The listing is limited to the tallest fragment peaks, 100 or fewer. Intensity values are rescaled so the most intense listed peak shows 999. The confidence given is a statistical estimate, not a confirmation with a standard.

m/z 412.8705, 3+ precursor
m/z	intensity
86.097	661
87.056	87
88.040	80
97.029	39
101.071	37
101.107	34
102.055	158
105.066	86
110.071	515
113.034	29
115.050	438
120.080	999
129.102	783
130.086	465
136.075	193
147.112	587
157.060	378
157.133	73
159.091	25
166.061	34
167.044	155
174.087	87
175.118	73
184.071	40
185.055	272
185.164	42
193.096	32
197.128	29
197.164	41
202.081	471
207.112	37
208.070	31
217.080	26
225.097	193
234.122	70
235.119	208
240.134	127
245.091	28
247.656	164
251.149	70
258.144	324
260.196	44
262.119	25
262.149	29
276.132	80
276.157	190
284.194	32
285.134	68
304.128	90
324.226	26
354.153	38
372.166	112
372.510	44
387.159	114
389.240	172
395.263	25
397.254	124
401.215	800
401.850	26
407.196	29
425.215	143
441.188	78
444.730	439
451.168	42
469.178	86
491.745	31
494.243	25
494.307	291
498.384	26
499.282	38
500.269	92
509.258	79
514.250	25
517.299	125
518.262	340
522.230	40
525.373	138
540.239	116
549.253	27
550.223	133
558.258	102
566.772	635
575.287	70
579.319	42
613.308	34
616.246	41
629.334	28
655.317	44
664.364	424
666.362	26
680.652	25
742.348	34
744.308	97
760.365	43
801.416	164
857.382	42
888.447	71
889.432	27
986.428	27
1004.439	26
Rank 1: SNFSHFQIEK [0.99]
Modified residues: none; Chemical formula: C56H81N15O17; Precursor mass error: -3.1 ppm; Bonds covered: 9 of 9; Taxon: Homo sapiens; Precursor neutral mass: 1235.590 Da; Order not shown by the fragments: none
Assignments:
86.097 immonium L/I
87.056 immonium N
101.071 immonium Q
101.107 immonium K
102.055 immonium E
110.071 immonium H
120.080 immonium F
129.102 y(1)-H2O
130.086 y(1)-NH3
147.112 y(1)
174.087 a(2)
184.071 b(2)-H2O
185.055 b(2)-NH3
202.081 b(2)
225.097 internal SH
234.122 internal NF-CO
258.144 y(2)-H2O
262.119 internal NF
276.132 internal FQ
276.157 y(2)
285.134 internal HF
354.153 internal FSH-H2O
372.166 internal FSH
389.240 y(3)
401.215 y(6)^2
407.196 precursor-NH3^3
444.730 y(7)^2
499.282 y(4)-H2O
500.269 y(4)-NH3
509.258 y(8)-H2O^2
517.299 y(4)
518.262 y(8)^2
566.772 y(9)-NH3^2
575.287 y(9)^2
664.364 y(5)
801.416 y(6)
888.447 y(7)

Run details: The sample comes from Homo sapiens. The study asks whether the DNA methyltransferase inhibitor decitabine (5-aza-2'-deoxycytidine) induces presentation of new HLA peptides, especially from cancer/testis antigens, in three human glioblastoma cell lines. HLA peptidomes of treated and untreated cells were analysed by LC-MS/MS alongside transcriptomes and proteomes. Conditions of this sample: material: glioblastoma cell line cells. Dissociation method: HCD.